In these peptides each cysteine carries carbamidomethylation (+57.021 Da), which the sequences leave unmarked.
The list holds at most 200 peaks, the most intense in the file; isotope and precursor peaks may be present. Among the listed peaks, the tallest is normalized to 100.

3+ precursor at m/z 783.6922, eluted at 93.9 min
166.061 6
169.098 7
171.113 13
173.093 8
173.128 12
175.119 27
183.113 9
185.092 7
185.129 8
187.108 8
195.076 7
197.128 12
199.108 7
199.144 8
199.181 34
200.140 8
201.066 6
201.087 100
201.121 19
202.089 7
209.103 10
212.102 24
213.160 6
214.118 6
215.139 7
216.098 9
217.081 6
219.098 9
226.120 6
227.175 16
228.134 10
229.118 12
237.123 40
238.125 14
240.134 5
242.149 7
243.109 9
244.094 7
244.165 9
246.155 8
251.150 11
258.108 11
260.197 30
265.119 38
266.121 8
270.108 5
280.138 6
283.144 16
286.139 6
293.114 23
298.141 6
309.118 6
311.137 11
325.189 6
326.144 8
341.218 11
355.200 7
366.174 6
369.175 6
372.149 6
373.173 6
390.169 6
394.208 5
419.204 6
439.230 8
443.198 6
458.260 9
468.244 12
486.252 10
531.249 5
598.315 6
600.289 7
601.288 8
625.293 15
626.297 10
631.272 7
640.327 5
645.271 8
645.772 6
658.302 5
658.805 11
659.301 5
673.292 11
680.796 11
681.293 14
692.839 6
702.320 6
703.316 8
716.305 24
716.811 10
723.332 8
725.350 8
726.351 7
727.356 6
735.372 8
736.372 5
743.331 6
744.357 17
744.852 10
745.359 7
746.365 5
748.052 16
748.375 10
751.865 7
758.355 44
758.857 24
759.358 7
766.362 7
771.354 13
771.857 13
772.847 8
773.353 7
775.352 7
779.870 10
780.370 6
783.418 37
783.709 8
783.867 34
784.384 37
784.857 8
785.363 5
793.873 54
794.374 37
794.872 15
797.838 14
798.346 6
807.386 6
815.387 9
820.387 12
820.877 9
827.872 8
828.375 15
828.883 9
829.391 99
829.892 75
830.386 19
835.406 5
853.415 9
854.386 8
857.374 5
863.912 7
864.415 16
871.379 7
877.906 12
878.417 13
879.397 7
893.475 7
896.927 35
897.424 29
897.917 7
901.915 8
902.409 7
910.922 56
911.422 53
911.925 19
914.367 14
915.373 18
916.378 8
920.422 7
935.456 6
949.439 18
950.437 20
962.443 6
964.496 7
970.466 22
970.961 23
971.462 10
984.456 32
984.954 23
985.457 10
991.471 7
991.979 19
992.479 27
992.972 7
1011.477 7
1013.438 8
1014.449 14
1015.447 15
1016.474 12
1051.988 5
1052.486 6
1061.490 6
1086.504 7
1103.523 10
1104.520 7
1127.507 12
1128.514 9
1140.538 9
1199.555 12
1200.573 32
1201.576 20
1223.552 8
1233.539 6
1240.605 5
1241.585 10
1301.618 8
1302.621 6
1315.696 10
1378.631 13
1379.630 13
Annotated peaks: 219.098 y2 +EA, 743.331 y12^2, 227.175 b2 +LL, 341.218 b3 +N, 598.315 b5 +QE, 735.372 b6 +H, 864.415 b7 +E, 1011.477 b8 +F, 1140.538 b9 +E, 1241.585 b10 +T, 1378.631 b11 +H, 758.355 b12^2 +H, 793.873 b13^2 +A, 829.391 b14^2 +A, 910.922 b15^2 +Y, 984.456 b16^2 +F, 201.087 y2-H2O, 1223.552 b10-H2O, 820.387 b14-H2O^2, 820.877 b14-NH3^2, 901.915 b15-H2O^2, 199.181 a2, 280.138 int HAA, 372.149 int NQE, 202.089 y2-H2O+i, 736.372 b6+i, 758.857 b12^2+i, 759.358 b12^2+2i, 794.374 b13^2+i, 794.872 b13^2+2i, 829.892 b14^2+i, 902.409 b15-H2O^2+i, 911.422 b15^2+i, 911.925 b15^2+2i, 984.954 b16^2+i, 985.457 b16^2+2i, 1379.630 b11+i
Possible identities: {"LLNQEHEFETHHAAYFYEA": "99%"}
Mods: none
Molecular formula: C108H145N27O33
Calculated mass: 2348.0498 Da
Precursor mass error: +2.1 ppm
Share of listed intensity explained: 33%
Species: Caenorhabditis elegans
Termini: one end was not made by the enzyme
Order not shown by the fragments: Q4-E5, E18-A19

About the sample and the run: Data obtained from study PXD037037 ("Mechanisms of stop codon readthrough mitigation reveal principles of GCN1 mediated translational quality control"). Organisms in this study: Caenorhabditis elegans and Homo sapiens. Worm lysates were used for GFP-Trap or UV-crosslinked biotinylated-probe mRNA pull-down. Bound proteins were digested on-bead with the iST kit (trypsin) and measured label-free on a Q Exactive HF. The proteins underwent trypsin digestion. MS instrument: Q Exactive HF | fragmentation: HCD.